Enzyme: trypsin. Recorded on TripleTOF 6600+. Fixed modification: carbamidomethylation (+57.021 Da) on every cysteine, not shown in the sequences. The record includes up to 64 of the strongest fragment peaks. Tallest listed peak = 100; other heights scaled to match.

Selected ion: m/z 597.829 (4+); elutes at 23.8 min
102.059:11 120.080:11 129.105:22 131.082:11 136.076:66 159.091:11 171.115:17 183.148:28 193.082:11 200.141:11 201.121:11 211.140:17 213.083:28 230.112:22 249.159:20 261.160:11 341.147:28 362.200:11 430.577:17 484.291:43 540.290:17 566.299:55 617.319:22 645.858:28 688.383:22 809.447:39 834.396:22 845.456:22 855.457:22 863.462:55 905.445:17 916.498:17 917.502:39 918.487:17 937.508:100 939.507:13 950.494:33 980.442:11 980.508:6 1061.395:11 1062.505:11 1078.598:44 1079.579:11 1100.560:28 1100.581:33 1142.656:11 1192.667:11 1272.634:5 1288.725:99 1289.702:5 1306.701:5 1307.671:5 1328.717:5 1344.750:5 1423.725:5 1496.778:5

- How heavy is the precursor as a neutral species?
  2387.287 Da = 4 × (m/z − 1.00728).

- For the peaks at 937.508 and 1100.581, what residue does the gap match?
  A residue mass of 163.063, that of tyrosine (Y), matches the observed gap of 163.073.

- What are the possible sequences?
  VRVELPDQYPLKSPSIGFTNK
Reliability: firm, 99%
Other contenders: none found

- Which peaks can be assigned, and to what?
  261.160 y2+, 131.082 y2++, 362.200 y3+, 566.299 y5+, 863.462 y8+, 950.494 y9+, 1078.598 y10+, 1288.725 y12+, 484.291 b4+, 809.447 b7+, 937.508 b8+, 1100.581 b9+, 855.457 b15++, 845.456 y8-H2O+, 120.080 b2-NH3++, 341.147 int PDQ, 136.076 Imm-Y

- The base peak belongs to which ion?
  The identity of the m/z 937.508 peak is b8+: the first 8 residues (VRVELPDQ), charge 1+.

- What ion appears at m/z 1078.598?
  m/z 1078.598 corresponds to y10+, i.e. the last 10 residues (KSPSIGFTNK), charge 1+.

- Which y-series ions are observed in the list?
  y2, y3, y5, y8, y9, y10 and y12.

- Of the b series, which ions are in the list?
  b4, b7, b8, b9 and b15.